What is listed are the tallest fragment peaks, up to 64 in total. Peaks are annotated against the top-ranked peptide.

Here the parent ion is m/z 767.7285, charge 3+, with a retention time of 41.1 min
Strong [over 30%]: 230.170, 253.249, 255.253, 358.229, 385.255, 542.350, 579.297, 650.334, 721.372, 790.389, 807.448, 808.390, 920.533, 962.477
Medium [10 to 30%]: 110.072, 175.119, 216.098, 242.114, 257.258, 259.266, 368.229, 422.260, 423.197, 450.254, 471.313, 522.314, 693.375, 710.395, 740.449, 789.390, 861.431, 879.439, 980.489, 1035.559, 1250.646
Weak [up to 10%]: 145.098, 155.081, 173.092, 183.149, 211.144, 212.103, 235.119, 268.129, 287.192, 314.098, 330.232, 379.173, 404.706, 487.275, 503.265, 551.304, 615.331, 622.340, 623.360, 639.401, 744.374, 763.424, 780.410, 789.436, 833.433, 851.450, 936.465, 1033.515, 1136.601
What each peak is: {"110.072": "immonium H", "145.098": "int AT-28", "155.081": "int AT-18", "173.092": "int AT", "175.119": "y1", "183.149": "int LP-28", "211.144": "int LP", "216.098": "int NT", "230.170": "cleaved tag", "235.119": "int HP", "287.192": "b1", "368.229": "y3-17", "385.255": "y3", "422.260": "a2", "423.197": "int PSTH", "450.254": "b2", "522.314": "y4", "551.304": "a3", "579.297": "b3", "622.340": "a4", "623.360": "y5", "650.334": "b4", "693.375": "a5", "710.395": "y6", "721.372": "b5", "789.436": "y7-18", "790.389": "b6-18", "807.448": "y7", "851.450": "a7", "861.431": "b7-18", "879.439": "b7", "920.533": "y8", "962.477": "b8-18", "980.489": "b8", "1033.515": "b9-18", "1035.559": "y9", "1136.601": "y10", "1250.646": "y11"}
First choice: [TMT6plex]-GYEAASATANTDLPSTHPIR (firm)
Monoisotopic mass: 2300.1600 Da
Mass error: +1.6 ppm
Bond coverage: 17 of 19
From protein: Growth-regulating factor 12 (KIW84_023781, A0A9D4YDV1)
Measured neutral mass: 2300.164 Da

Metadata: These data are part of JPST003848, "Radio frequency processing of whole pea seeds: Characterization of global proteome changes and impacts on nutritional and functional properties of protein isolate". Organism: Lathyrus oleraceus subsp. oleraceus. Conditions of this sample: material: seed protein isolate. Enzyme used for proteolysis: trypsin. Tandem mass spectra were obtained on Q Exactive.